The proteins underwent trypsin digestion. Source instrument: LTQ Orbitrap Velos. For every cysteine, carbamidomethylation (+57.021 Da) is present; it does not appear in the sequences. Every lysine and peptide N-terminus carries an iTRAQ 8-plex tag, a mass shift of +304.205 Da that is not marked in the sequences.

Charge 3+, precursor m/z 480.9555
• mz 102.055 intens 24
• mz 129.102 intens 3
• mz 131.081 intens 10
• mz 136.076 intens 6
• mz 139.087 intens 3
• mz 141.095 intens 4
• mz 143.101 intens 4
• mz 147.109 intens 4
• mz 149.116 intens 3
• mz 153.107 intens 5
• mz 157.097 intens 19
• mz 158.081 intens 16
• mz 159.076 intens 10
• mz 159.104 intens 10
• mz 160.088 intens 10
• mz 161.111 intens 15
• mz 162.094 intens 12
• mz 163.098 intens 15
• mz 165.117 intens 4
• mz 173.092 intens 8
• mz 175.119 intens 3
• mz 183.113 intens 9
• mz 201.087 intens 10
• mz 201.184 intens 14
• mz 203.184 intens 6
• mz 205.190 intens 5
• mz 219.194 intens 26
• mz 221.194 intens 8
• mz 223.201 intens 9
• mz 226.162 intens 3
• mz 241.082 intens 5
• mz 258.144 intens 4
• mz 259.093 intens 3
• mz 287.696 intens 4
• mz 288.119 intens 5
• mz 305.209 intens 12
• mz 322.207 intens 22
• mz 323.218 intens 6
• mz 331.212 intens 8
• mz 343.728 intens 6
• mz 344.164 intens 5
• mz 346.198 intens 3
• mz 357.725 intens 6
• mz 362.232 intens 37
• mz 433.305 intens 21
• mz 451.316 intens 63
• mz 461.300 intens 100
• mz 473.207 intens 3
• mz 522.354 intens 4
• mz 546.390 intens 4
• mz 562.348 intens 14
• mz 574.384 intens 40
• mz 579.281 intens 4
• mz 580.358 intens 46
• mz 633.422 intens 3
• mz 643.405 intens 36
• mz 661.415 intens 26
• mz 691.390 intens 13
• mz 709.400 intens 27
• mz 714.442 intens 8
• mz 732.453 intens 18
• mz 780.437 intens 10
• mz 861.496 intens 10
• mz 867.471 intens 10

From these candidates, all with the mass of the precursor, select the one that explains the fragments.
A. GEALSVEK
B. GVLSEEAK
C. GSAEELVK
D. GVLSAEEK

Candidate D: GVLSAEEK.

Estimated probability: 99%
Peaks accounted for: 461.30 b2 | 451.32 y1 | 580.36 y2 | 574.38 b3 | 362.23 b1 | 643.41 b4-H2O | 709.40 y3 | 661.42 b4 | 102.06 imm E | 433.31 a2 | 732.45 b5 | 562.35 y2-H2O | 691.39 y3-H2O | 305.21 cleaved tag | 131.08 internal SA-CO | 867.47 y5 | 159.08 internal SA | 861.50 b6 | 780.44 y4 | 201.09 internal AE | 173.09 internal AE-CO | 714.44 b5-H2O | 288.12 internal SAE | 241.08 internal EE-H2O | 546.39 a3 | 226.16 y1²⁺ | 259.09 internal EE | 633.42 a4 | 346.20 y3-H2O²⁺